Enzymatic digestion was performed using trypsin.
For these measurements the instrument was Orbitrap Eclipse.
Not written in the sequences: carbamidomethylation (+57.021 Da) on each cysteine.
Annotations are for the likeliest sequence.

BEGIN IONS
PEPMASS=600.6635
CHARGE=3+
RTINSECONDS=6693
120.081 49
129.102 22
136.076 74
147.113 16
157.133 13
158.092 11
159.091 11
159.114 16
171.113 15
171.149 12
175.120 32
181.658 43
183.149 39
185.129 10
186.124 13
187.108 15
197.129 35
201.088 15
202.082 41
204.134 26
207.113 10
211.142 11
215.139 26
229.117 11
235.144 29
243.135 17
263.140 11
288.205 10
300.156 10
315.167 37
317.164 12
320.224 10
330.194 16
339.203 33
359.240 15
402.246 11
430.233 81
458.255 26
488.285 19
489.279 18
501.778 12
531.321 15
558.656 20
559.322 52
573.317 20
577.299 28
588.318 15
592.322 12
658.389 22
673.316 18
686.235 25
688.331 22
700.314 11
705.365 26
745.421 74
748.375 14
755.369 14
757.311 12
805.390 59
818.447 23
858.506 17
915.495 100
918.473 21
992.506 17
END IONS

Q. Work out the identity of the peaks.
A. y1 at 147.113, y2 at 204.134, y4 at 430.233, y5 at 577.299, y6 at 705.365, y7 at 818.447, y8 at 915.495, y8++ at 458.255, b2 at 202.082, b3 at 315.167, y1-H2O at 129.102, y2-H2O at 186.124, y2-NH3 at 187.108, y6-NH3 at 688.331, b8-NH3 at 755.369, internal PLQ at 339.203, imm. F at 120.081

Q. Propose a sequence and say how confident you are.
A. SNLIGMGVIPLQFPEGK
Chance of being right: 0.99
Not ruled out: -

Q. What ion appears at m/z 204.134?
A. It is y2 at m/z 204.134: the last 2 residues (GK), charge 1+.

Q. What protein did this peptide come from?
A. Aconitate hydratase A (acn, O53166), residues 851 to 867.

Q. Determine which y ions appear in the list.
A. y1, y2, y4, y5, y6, y7 and y8.

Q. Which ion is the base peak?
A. What appears at m/z 915.495 is y8, namely the last 8 residues (PLQFPEGK), charge 1+.